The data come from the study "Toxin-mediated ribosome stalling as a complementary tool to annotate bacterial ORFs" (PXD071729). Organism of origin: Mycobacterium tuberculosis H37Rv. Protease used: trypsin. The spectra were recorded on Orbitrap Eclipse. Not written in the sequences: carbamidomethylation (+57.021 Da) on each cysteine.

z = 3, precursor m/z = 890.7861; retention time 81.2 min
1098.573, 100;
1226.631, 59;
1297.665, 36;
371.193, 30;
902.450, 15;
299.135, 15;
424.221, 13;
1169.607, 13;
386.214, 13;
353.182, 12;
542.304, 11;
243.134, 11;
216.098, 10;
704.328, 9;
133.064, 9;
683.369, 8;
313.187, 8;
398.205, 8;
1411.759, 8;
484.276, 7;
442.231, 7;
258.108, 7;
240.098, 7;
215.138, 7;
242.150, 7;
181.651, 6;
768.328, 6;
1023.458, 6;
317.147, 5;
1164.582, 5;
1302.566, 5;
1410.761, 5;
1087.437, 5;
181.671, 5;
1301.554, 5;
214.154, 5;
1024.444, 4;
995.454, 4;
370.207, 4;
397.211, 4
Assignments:
b9	995.454
y11	1164.582
Likeliest peptide: LHAVLDDCAPSTILTTTDSAEGVRK
How sure: 0.60
Lower-ranked matches: anything else (0.40)
Likely also present: LEQLAGAPVSCIGVGPGR [z=2] - b2 243.134, b3 371.193, y4 386.214, b4 484.276, y6 542.304, b7 683.369, y9 902.450, y11 1098.573, y12 1169.607, y13 1226.631, y14 1297.665, y15 1410.761